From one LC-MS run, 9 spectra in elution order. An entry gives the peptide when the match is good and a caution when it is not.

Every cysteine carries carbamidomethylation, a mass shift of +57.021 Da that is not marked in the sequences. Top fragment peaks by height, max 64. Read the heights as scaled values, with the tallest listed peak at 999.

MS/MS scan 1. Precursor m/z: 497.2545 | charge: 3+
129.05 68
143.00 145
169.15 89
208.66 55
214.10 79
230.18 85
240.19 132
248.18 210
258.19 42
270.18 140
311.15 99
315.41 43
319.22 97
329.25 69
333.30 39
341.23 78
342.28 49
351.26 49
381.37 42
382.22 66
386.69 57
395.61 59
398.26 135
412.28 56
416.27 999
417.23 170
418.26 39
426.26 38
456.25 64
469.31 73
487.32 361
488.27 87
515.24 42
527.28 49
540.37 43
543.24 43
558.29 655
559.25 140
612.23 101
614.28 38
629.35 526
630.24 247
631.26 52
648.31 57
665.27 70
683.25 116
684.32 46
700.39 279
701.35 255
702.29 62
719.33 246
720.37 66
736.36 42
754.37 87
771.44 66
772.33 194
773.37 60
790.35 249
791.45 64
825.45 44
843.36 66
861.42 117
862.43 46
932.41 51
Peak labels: -
Sequence: not identified
Measured neutral mass: 1488.742 Da

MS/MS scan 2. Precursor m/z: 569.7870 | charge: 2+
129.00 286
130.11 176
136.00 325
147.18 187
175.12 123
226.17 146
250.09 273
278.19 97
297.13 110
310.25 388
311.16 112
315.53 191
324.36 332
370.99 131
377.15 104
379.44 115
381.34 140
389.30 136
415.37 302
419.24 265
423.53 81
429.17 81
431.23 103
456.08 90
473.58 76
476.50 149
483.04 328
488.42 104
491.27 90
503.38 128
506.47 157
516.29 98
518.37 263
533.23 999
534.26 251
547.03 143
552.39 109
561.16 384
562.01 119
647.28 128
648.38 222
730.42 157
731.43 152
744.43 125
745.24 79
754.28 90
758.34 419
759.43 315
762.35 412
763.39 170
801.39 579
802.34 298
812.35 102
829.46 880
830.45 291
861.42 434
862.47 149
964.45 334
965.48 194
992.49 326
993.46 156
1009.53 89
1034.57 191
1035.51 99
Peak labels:
| m/z | ion |
|---|---|
| 147.18 | y(1) +K |
| 310.25 | y(2) +Y |
| 381.34 | y(3) +A |
| 419.24 | b(3) +RFD |
| 533.23 | b(4) +N |
| 758.34 | b(6) +PQ |
| 829.46 | b(7) +A |
| 415.37 | b(7) 2+ |
| 992.49 | b(8) +Y |
| 516.29 | b(4)-NH3 |
| 812.35 | b(7)-NH3 |
| 730.42 | a(6) |
| 561.16 | parent-H2O 2+ |
| 136.00 | Imm-Y |
| 534.26 | b(4) M+1 |
| 830.45 | b(7) M+1 |
| 993.46 | b(8) M+1 |
Sequence: RFDNPQAYK - 0.90
Calculated monoisotopic mass: 1137.5567 Da
Measured neutral mass: 1137.559 Da
Order not shown by the fragments: R1-D3, P5-Q6

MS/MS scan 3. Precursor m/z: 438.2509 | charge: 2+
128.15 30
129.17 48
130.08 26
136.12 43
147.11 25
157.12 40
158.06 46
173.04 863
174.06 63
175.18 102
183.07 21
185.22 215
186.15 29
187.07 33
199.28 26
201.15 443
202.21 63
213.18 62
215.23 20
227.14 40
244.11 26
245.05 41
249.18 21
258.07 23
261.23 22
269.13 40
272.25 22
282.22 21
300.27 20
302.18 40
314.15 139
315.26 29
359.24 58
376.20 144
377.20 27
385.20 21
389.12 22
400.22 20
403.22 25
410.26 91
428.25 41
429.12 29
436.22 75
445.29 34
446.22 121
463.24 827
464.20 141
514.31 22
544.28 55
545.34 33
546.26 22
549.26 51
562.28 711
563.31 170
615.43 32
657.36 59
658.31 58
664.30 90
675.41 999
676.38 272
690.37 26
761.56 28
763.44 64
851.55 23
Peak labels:
| m/z | ion |
|---|---|
| 175.18 | y(1) +R |
| 376.20 | y(4) +GGS |
| 463.24 | y(5) +S |
| 562.28 | y(6) +V |
| 675.41 | y(7) +L |
| 201.15 | b(2) +SI |
| 314.15 | b(3) +L |
| 157.12 | y(1)-H2O |
| 158.06 | y(1)-NH3 |
| 244.11 | y(2)-H2O |
| 302.18 | y(3)-NH3 |
| 359.24 | y(4)-NH3 |
| 445.29 | y(5)-H2O |
| 446.22 | y(5)-NH3 |
| 544.28 | y(6)-H2O |
| 657.36 | y(7)-H2O |
| 183.07 | b(2)-H2O |
| 173.04 | a(2) |
| 377.20 | y(4) M+1 |
| 464.20 | y(5) M+1 |
| 563.31 | y(6) M+1 |
| 676.38 | y(7) M+1 |
Sequence: SILVSGGSR - 0.90
Calculated monoisotopic mass: 874.4872 Da
Measured neutral mass: 874.487 Da
Order not shown by the fragments: S1-I2, G6-S8

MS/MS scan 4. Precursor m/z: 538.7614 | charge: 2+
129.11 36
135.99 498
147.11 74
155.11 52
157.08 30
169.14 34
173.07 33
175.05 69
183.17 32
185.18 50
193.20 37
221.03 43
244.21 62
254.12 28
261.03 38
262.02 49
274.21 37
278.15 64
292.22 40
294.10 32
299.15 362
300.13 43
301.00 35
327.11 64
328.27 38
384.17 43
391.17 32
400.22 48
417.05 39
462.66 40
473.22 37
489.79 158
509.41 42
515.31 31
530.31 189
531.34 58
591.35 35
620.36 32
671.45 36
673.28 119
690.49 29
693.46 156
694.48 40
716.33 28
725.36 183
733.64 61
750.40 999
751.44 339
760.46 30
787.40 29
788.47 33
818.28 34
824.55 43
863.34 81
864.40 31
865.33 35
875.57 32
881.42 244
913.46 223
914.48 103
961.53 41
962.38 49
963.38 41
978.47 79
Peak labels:
| m/z | ion |
|---|---|
| 175.05 | y(1) +R |
| 473.22 | y(4) +GQI |
| 530.31 | y(5) +G |
| 693.46 | y(6) +Y |
| 750.40 | y(7) +G |
| 913.46 | y(8) +Y |
| 327.11 | b(2) +YY |
| 384.17 | b(3) +G |
| 157.08 | y(1)-H2O |
| 299.15 | a(2) |
| 531.34 | y(5) M+1 |
| 694.48 | y(6) M+1 |
| 751.44 | y(7) M+1 |
| 914.48 | y(8) M+1 |
Sequence: YYGYGGQIR - 0.95
Calculated monoisotopic mass: 1075.5087 Da
Measured neutral mass: 1075.508 Da
Order not shown by the fragments: G6-I8

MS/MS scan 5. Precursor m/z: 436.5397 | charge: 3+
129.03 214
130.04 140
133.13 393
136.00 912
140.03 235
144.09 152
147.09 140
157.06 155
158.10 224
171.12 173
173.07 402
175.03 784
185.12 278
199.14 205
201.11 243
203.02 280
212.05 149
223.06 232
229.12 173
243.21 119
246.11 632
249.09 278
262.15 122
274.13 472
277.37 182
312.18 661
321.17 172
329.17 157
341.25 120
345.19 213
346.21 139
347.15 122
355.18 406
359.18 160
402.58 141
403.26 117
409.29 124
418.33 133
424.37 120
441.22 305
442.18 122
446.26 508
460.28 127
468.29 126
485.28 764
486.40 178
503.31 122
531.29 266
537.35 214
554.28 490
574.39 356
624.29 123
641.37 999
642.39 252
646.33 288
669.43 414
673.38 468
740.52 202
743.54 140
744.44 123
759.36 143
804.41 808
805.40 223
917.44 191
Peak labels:
| m/z | ion |
|---|---|
| 175.03 | y(1) +R |
| 312.18 | y(2) +H |
| 441.22 | y(3) +E |
| 554.28 | y(4) +L |
| 641.37 | y(5) +S |
| 321.17 | y(5) 2+ |
| 804.41 | y(6) +Y |
| 917.44 | y(7) +L |
| 158.10 | y(1)-NH3 |
| 624.29 | y(5)-NH3 |
| 203.02 | a(2) |
| 136.00 | Imm-Y |
| 442.18 | y(3) M+1 |
| 642.39 | y(5) M+1 |
| 805.40 | y(6) M+1 |
Sequence: ETCLYSLEHR - 0.95
Calculated monoisotopic mass: 1306.5976 Da
Measured neutral mass: 1306.597 Da
Order not shown by the fragments: E1-C3

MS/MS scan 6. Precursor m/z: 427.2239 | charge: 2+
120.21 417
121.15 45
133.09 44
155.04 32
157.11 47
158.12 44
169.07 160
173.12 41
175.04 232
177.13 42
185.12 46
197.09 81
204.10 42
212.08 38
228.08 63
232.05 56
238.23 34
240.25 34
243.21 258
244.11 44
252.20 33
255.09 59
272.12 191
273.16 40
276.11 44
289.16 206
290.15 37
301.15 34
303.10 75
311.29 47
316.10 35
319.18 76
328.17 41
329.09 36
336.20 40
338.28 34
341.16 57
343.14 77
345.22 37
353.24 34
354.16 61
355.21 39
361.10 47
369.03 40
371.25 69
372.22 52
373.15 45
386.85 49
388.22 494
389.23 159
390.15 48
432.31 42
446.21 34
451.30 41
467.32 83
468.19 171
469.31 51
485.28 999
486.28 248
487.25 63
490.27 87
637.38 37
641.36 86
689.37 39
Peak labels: -
Sequence: unidentified
Measured neutral mass: 852.433 Da

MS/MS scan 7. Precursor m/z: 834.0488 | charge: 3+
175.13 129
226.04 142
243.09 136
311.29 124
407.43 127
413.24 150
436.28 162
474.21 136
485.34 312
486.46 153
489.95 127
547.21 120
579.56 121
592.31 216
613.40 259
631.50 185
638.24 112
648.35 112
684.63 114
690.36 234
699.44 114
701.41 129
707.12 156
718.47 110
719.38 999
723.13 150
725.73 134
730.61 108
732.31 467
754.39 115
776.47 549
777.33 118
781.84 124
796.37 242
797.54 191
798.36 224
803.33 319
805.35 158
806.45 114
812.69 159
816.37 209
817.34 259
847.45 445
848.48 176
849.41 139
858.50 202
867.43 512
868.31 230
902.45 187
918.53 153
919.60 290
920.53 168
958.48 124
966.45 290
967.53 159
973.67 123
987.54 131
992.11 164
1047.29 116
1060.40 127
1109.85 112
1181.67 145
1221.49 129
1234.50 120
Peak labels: -
Sequence: unknown
Measured neutral mass: 2499.125 Da

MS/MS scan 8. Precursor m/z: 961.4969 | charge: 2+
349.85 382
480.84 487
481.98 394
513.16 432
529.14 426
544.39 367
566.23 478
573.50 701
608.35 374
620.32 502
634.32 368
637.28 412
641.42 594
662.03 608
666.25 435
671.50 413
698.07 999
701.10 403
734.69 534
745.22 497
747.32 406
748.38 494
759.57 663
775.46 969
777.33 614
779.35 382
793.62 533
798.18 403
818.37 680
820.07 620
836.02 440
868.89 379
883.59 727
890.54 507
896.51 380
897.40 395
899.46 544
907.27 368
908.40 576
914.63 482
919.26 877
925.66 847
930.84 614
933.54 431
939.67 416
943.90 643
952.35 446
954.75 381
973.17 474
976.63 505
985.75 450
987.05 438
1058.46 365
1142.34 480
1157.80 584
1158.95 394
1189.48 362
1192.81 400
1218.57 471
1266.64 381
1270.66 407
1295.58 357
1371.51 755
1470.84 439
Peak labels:
| m/z | ion |
|---|---|
| 930.84 | y(8) |
| 1058.46 | y(9) +Q |
| 1157.80 | y(10) +V |
| 1270.66 | y(11) +L |
| 1470.84 | y(13) +VT |
| 868.89 | y(15) 2+ +QH |
| 897.40 | y(16) 2+ +G |
| 1158.95 | y(10) M+1 |
Sequence: EGQHVTLVQSGSQPIWR - 0.85; or other - 0.15
Calculated monoisotopic mass: 1920.9806 Da
Measured neutral mass: 1920.979 Da
Order not shown by the fragments: Q3-H4, V5-T6, S10-R17

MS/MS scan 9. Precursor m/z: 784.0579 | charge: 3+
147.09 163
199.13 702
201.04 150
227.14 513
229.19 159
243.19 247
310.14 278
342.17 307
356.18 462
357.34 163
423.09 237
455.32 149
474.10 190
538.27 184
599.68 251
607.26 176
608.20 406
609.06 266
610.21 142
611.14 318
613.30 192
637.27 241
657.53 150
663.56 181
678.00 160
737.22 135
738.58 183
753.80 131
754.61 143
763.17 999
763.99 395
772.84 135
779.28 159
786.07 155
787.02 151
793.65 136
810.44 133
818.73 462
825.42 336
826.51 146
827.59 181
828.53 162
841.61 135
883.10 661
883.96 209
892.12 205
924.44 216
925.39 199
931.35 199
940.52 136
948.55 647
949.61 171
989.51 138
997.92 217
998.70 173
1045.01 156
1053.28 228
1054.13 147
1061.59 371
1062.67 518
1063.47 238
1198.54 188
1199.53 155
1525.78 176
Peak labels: -
Sequence: no reliable match
Measured neutral mass: 2349.152 Da

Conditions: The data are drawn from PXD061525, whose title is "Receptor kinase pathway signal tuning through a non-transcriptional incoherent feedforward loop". The sample was sourced from Arabidopsis thaliana. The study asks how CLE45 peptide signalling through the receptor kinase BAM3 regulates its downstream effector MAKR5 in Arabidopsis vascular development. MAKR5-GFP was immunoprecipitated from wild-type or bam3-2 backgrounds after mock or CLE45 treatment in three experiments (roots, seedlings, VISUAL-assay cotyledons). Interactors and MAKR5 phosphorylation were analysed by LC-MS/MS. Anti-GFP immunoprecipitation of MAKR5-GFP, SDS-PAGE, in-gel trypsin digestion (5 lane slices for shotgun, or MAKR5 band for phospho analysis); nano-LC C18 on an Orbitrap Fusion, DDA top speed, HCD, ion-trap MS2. Experimental condition: treatment: CLE45 peptide; material: roots; dose: 20 nM; time: 3 h treatment; extract: anti-GFP immunoprecipitate, gel lane 15-250 kDa. Digestion of the proteins employed trypsin. Tandem mass spectra were obtained on Orbitrap Fusion. Expect fragment mass errors of up to 0.5 m/z.